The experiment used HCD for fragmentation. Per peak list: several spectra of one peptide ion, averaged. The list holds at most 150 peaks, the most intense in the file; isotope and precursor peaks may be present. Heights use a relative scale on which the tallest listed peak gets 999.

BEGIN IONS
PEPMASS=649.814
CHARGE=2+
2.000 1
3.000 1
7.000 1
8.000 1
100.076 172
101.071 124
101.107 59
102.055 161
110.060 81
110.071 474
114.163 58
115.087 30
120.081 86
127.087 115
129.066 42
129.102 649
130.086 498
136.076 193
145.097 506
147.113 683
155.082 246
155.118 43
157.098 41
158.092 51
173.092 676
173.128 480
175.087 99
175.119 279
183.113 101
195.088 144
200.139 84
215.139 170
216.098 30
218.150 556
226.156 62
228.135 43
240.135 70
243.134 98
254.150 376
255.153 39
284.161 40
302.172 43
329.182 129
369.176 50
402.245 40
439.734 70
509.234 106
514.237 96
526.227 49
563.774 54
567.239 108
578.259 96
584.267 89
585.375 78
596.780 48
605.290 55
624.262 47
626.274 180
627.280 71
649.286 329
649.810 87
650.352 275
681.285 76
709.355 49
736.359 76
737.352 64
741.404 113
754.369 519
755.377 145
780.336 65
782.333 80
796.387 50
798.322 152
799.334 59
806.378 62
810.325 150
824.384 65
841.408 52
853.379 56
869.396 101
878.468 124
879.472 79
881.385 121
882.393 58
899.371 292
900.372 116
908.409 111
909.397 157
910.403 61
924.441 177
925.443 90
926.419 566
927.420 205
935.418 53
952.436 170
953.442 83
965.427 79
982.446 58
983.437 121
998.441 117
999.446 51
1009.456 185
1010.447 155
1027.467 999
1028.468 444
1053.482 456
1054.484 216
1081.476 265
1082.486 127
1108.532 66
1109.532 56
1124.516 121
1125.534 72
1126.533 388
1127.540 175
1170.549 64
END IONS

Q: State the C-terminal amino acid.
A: Lysine [K].

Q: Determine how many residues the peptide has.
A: It contains 13 residues.

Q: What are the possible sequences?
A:
* ATVTGDGLSQEAK, carrying a sodium ion in place of a proton (+21.982 Da) at an undetermined site	0.99

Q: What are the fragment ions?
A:
101.071	imm(Q)
101.107	imm(K)
129.102	y1-H2O
130.086	y1-NH3
145.097	a2
147.113	y1
155.082	b2-H2O
173.092	b2
200.139	y2-H2O
216.098	internal SQ
218.150	y2
254.150	b3-H2O
255.153	b3-H2O isotope
284.161	internal TVT-H2O
302.172	internal TVT
329.182	internal LSQ
369.176	y3
514.237	y10++
563.774	y11++
567.239	y5-NH3
584.267	y5
605.290	y12-H2O++
649.810	prec++
736.359	y7-H2O
737.352	y7-NH3
754.369	y7
755.377	y7 isotope
869.396	y8
908.409	y9-H2O
909.397	y9-NH3
910.403	y9-NH3 isotope
926.419	y9
927.420	y9 isotope
1009.456	y10-H2O
1010.447	y10-H2O isotope
1027.467	y10
1028.468	y10 isotope
1053.482	a11
1054.484	a11 isotope
1081.476	b11
1082.486	b11 isotope
1108.532	y11-H2O
1109.532	y11-H2O isotope
1126.533	y11
1127.540	y11 isotope

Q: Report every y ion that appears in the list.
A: y1, y2, y3, y5, y7, y8, y9, y10 and y11.